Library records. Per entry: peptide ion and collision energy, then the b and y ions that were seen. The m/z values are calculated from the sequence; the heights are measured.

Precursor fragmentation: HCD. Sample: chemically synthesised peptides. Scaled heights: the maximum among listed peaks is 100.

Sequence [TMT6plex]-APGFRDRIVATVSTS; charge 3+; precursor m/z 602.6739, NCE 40
(106.050 32) [y1+]
(207.098 82) [y2+]
(301.207 100) [b1+]
(379.729 12) [b5++]
(437.243 37) [b6++]
(455.282 19) [b3+]
(515.293 21) [b7++]
(602.350 10) [b4+]
(621.369 15) [b9++]
(656.888 21) [b10++]
(707.412 25) [b11++]
(753.407 10) [y14++]
(756.946 16) [b12++]
(873.478 7) [b6+]
(933.536 10) [y9+]
(1048.563 22) [y10+]

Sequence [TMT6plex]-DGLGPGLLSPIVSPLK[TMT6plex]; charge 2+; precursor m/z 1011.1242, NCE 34
(345.197 35) [b1+]
(376.276 58) [y1+]
(402.219 20) [b2+]
(489.360 3) [y2+]
(515.303 55) [b3+]
(572.324 51) [b4+]
(586.413 100) [y3+]
(669.377 4) [b5+]
(673.445 82) [y4+]
(725.466 4) [y12++]
(726.398 17) [b6+]
(753.977 3) [y13++]
(772.513 23) [y5+]
(839.482 40) [b7+]
(885.597 3) [y6+]
(952.567 43) [b8+]
(982.650 58) [y7+]
(1039.599 42) [b9+]
(1069.682 33) [y8+]
(1136.651 1) [b10+]
(1182.766 16) [y9+]
(1249.735 12) [b11+]
(1295.850 3) [y10+]
(1348.804 15) [b12+]
(1352.871 2) [y11+]
(1435.836 10) [b13+]
(1449.924 8) [y12+]
(1506.946 9) [y13+]
(1645.973 2) [b15+]
(1677.051 2) [y15+]

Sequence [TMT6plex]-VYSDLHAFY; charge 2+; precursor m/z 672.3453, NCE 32
(182.081 2) [y1+]
(329.150 3) [y2+]
(329.239 3) [b1+]
(472.756 71) [b6++]
(492.302 2) [b2+]
(508.274 41) [b7++]
(537.246 3) [y4+]
(579.334 1) [b3+]
(581.808 7) [b8++]
(650.330 2) [y5+]
(694.361 60) [b4+]
(807.445 100) [b5+]
(944.504 5) [b6+]
(1015.541 1) [b7+]

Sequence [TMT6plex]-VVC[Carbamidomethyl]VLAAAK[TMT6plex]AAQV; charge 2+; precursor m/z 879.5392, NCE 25
(246.145 2) [y2+]
(329.239 31) [b1+]
(388.219 2) [y4+]
(428.307 24) [b2+]
(588.338 9) [b3+]
(685.933 35) [b9++]
(687.406 18) [b4+]
(715.424 1) [y12++]
(721.452 37) [b10++]
(745.477 13) [y5+]
(756.970 64) [b11++]
(800.490 23) [b5+]
(816.514 18) [y6+]
(821.000 100) [b12++]
(871.527 34) [b6+]
(887.551 19) [y7+]
(942.564 15) [b7+]
(958.588 20) [y8+]
(1013.602 9) [b8+]
(1071.672 11) [y9+]
(1170.741 4) [y10+]
(1330.771 11) [y11+]
(1429.840 13) [y12+]

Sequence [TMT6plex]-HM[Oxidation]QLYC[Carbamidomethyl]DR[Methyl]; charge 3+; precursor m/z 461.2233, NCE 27
(184.118 4) [b1++]
(189.135 17) [y1+]
(257.636 16) [b2++]
(304.162 5) [y2+]
(314.131 9) [y4++]
(321.665 100) [b3++]
(367.229 40) [b1+]
(370.673 3) [y5++]
(378.207 38) [b4++]
(434.703 2) [y6++]
(459.739 2) [b5++]
(464.192 47) [y3+]
(508.220 8) [y7++]
(514.265 16) [b2+]
(597.268 5) [b7++]
(627.255 96) [y4+]
(642.323 14) [b3+]
(740.340 31) [y5+]
(755.407 6) [b4+]
(868.398 9) [y6+]

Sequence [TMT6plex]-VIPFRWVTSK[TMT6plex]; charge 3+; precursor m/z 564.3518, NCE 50
(329.239 100) [b1+]
(376.276 19) [y1+]
(421.776 5) [b5++]
(442.323 92) [b2+]
(463.308 22) [y2+]
(539.375 2) [b3+]
(564.350 32) [b7++]
(625.366 2) [y8++]
(663.424 12) [y4+]
(686.444 7) [b4+]
(849.503 6) [y5+]